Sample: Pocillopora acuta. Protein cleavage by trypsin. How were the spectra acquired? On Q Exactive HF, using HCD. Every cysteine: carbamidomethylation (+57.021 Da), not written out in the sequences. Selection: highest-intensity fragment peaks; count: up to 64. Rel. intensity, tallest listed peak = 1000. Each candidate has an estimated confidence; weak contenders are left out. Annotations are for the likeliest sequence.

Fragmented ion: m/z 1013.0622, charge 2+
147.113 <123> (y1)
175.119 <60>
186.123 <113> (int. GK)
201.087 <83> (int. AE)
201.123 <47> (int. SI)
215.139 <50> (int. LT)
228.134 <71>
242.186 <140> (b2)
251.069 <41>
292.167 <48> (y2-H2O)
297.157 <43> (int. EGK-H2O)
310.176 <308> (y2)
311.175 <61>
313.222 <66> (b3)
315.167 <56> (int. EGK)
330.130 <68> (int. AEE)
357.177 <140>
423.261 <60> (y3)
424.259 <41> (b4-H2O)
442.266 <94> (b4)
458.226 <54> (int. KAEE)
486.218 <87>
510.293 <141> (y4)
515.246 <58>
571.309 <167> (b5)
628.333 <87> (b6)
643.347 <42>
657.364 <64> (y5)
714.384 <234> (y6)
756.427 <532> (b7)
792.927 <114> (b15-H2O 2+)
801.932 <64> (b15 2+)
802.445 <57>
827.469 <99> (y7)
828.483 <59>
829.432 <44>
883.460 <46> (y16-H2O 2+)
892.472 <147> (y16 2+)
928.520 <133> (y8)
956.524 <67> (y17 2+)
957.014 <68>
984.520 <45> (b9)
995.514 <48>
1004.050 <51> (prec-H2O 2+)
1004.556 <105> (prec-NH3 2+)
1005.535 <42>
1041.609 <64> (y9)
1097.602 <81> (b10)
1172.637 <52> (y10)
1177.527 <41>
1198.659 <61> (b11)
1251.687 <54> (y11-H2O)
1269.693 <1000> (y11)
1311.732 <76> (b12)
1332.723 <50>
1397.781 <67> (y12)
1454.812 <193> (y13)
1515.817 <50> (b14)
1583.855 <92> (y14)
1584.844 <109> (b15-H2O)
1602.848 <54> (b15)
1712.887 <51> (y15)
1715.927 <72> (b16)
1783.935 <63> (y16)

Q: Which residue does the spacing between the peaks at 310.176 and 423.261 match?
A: With a residue mass of 113.084, leucine or isoleucine (L/I) matches the gap of 113.085.

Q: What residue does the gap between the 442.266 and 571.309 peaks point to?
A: The observed gap, 129.043, agrees with the residue mass of glutamate (E), 129.043.

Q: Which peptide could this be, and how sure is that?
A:
* LKAEEGKPMLTIGFSIYK (0.99)

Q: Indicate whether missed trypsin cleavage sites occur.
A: 1, after K2.

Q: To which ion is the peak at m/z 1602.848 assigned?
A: Peak m/z 1602.848 -> b15: the first 15 residues (LKAEEGKPMLTIGFS), charge 1+.

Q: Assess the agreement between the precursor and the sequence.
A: A theoretical m/z of 1013.0581 puts the error at +4.1 ppm.